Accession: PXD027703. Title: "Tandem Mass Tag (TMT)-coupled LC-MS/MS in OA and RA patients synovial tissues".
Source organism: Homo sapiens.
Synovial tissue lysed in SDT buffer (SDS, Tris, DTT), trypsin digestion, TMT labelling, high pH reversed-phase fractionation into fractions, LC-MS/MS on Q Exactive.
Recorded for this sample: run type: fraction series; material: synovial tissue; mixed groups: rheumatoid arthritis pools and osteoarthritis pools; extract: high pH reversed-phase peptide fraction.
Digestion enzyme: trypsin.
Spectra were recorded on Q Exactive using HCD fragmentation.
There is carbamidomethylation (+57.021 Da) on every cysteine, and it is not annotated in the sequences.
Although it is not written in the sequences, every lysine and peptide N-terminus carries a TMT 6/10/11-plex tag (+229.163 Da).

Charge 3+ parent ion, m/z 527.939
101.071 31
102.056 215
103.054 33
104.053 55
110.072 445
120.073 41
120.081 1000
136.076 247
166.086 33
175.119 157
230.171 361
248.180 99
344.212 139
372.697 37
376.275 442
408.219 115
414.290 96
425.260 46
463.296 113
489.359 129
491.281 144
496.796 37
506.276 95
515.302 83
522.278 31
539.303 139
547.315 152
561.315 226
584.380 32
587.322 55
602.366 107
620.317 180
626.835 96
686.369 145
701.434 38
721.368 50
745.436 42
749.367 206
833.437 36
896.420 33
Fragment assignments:
  102.06 Imm-E
  110.07 Imm-H
  120.08 Imm-F
  175.12 y1
  230.17 cleaved tag
  344.21 b1
  425.26 y3
  491.28 b2
  522.28 y4-NH3
  539.30 y4
  620.32 b3
  686.37 y5
  721.37 a4
  749.37 b4
  833.44 y6
  896.42 b5
Assignment: NFEEFFNLHR
Match confidence: 0.99
Chemical formula: C71[13C]4H105N18[15N]O19 | Matched intensity: 58% | Bond coverage: 8 of 9 | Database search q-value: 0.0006 | Organism: Homo sapiens | Neutral mass: 1580.795 Da